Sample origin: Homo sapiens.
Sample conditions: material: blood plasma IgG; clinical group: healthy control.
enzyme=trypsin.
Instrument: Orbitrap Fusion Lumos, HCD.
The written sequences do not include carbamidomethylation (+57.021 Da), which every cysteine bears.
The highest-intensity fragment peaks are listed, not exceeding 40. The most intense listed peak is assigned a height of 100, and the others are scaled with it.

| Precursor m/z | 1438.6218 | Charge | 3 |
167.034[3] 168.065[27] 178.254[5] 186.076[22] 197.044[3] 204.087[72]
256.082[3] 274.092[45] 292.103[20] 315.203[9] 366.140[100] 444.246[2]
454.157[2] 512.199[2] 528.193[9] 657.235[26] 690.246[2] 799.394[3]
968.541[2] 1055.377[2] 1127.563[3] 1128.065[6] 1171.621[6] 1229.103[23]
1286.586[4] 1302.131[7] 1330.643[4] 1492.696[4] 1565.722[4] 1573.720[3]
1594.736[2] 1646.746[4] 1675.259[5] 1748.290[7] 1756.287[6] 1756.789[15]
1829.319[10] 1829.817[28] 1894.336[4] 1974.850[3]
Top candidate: no peptide assigned